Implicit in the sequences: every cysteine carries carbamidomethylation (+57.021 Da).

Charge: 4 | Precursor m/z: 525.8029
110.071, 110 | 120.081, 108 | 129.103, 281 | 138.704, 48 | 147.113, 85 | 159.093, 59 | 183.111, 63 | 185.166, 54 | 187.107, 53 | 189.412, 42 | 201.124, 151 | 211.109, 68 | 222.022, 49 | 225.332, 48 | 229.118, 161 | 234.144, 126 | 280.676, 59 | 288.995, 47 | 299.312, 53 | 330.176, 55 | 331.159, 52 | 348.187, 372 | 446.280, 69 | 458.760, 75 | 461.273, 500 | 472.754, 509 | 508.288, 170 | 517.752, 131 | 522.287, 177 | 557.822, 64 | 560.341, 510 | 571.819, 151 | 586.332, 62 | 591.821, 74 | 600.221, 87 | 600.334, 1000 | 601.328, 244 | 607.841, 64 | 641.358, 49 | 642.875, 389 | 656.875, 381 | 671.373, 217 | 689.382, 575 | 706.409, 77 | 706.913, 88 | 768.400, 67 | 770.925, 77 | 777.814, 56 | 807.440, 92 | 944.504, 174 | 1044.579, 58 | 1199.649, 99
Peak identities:
y1 +K	147.113
y2 +S	234.144
y3 +N	348.187
y4 +I	461.273
y5 +V	560.341
y5++	280.676
y6 +E	689.382
b4	446.280
b7 +VFD	807.440
b8 +H	944.504
b8++	472.754
b9++ +V	522.287
b10++ +V	571.819
b11 +G	1199.649
b11++	600.334
b12++ +I	656.875
b13++ +V	706.409
b14++ +E	770.925
y1-H2O	129.103
y3-H2O	330.176
y3-NH3	331.159
y6-H2O	671.373
b11-NH3++	591.821
int. VE-CO	201.124
int. VE-H2O	211.109
int. VE	229.118
imm. H	110.071
imm. F	120.081
b13++ isotope	706.913
Potential peptides: {"KFGLVFDHVVGIVEVINSK": "very strong, 99%"}
PTMs: none
Monoisotopic mass: 2099.1779 Da
Precursor error: +2.2 ppm
Explained intensity: 76%
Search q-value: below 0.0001
Source protein: Adenylyl cyclase-associated protein 2 (Cap2, Q9CYT6)
Order not fixed by the main ion series: K1-L4, V5-D7

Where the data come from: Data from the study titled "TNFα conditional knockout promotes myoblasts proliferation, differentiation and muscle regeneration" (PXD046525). The sample derives from Mus musculus. Recorded for this sample: material: primary myoblasts; genotype: floxed control (Tnf flox); time: 2 days differentiation; extract: cytoplasmic protein fraction. The protease here was trypsin. Acquisition: HCD on Orbitrap Exploris 480.